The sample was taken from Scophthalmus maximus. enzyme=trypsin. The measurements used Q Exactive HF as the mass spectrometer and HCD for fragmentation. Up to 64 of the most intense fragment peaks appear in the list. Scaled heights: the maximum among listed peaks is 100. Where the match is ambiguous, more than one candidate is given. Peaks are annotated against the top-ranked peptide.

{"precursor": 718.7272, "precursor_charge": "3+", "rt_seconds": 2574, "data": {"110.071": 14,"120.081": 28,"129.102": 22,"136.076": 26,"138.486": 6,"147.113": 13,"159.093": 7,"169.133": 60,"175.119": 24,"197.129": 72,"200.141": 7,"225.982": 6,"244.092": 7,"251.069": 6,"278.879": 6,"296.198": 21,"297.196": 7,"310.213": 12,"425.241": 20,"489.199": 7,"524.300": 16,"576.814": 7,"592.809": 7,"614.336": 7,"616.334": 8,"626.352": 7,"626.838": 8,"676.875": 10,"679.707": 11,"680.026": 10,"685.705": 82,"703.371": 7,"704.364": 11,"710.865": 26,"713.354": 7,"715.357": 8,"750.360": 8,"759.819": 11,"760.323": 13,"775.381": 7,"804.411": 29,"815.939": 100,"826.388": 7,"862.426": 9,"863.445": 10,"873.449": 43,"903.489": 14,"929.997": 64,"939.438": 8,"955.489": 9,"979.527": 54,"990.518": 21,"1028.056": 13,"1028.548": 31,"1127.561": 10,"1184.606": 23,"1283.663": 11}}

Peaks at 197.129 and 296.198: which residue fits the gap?
The residue matching the gap of 99.069 is valine (V), residue mass 99.068.

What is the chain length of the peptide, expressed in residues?
21 residues long.

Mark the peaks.
175.119: y1
616.334: y6
703.371: y7
804.411: y8
903.489: y9
990.518: y10
1127.561: y11
1184.606: y12
592.809: y12++
1283.663: y13
710.865: y14++
815.939: y16++
873.449: y17++
929.997: y18++
979.527: y19++
1028.056: y20++
685.705: y20+++
197.129: b2
296.198: b3
524.300: b5
626.352: b12++
169.133: a2
244.092: internal GEG
310.213: internal PVL
425.241: internal PVLD
110.071: Imm-H
1028.548: y20++ M+1

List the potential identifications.
VPVLDPLHVGHSVTSGEGVVR [99%]